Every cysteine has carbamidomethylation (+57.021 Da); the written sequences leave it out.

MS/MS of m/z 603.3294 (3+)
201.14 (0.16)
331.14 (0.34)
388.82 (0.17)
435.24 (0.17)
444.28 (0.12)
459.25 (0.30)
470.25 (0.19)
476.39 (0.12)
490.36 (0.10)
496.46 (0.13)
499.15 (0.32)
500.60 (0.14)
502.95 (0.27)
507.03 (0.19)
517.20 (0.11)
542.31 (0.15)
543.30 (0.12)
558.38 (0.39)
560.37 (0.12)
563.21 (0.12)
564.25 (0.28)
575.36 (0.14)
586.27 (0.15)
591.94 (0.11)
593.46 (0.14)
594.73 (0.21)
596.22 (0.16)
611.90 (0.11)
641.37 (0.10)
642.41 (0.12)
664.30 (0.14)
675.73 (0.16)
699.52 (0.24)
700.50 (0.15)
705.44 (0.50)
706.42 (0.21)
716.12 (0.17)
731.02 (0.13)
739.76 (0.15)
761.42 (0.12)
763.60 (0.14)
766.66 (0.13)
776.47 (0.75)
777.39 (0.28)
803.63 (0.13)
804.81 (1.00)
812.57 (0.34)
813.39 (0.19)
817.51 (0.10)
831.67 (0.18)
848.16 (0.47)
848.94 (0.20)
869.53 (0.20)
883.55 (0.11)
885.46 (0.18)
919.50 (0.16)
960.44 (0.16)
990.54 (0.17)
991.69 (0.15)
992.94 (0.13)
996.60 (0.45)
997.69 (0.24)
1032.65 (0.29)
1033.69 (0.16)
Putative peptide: ISFTHILGYAM(+15.99)VQALK (very strong)
Mods: oxidation on M11
Chemical formula: C84H134N20O22S
Theoretical neutral mass: 1806.9702 Da
Precursor mass error: -2.1 ppm
Intensity explained: 60%
Bond coverage: 12 of 15
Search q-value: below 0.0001
Protein match: Alpha-ketoglutarate decarboxylase (kgd, U1F1W3)
Protein's organism: Cutibacterium granulosum
Order not shown by the fragments: F3-H5, A14-L15
What each peak is: {"201.14": "b2", "331.14": "y3", "388.82": "y7++", "435.24": "b8++", "459.25": "y4", "470.25": "y8++", "499.15": "y9++", "558.38": "y5", "586.27": "b5", "611.90": "y11++", "675.73": "b12++", "699.52": "b6", "705.44": "y6", "706.42": "y6 iso1", "739.76": "b13++", "776.47": "y7", "777.39": "y7 iso1", "804.81": "y14++", "812.57": "b7", "813.39": "b7 iso1", "831.67": "b15++", "848.16": "y15++", "869.53": "b8", "996.60": "y9", "997.69": "y9 iso1", "1032.65": "b9", "1033.69": "b9 iso1"}

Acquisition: Source species: Cutibacterium granulosum DSM 20700. The peptides result from digestion with trypsin. The instrument in this experiment was Orbitrap Fusion Lumos; ions were fragmented by CID. Fragment masses are of low resolution, good to about 0.5 m/z.